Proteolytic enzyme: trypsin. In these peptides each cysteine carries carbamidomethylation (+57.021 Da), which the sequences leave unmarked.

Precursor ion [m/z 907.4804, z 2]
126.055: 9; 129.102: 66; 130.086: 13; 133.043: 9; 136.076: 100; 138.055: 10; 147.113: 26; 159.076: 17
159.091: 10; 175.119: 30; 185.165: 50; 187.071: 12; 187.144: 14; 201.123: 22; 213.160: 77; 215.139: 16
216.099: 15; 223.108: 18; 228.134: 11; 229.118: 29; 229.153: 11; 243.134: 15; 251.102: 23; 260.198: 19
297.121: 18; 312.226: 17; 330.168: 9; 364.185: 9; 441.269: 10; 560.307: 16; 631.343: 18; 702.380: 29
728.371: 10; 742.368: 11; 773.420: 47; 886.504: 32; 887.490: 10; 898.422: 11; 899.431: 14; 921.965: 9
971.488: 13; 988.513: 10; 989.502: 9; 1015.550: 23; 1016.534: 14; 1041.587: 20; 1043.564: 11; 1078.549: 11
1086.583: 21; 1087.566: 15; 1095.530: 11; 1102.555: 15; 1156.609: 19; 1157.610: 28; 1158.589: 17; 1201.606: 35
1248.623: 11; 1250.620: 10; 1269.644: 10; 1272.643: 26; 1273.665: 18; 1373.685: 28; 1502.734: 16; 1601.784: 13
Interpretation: IVVETADAEIAAANADIK
Reliability: firm, 99%
Alternatives: none found
Mods: none; Elemental formula: C78H132N20O29; Monoisotopic mass: 1812.9469 Da; Precursor error: -0.4 ppm; Explained intensity: 55%; Bonds covered: 14 of 17; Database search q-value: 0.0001; Precursor neutral mass: 1812.946 Da; Residues whose order the peaks leave open: I1-V2, N14-D16
Fragment ions: 129.102 y1-H2O, 130.086 y1-NH3, 147.113 y1, 159.076 int AD-CO, 185.165 a2, 187.071 int AD, 201.123 int VE-CO, 213.160 b2, 215.139 int EI-CO, 229.118 int VE, 243.134 int EI, 260.198 y2, 312.226 b3, 330.168 int VET, 441.269 b4, 560.307 y5, 631.343 y6, 702.380 y7, 728.371 b7, 773.420 y8, 886.504 y9, 1015.550 y10, 1086.583 y11, 1201.606 y12, 1272.643 y13, 1373.685 y14, 1502.734 y15, 1601.784 y16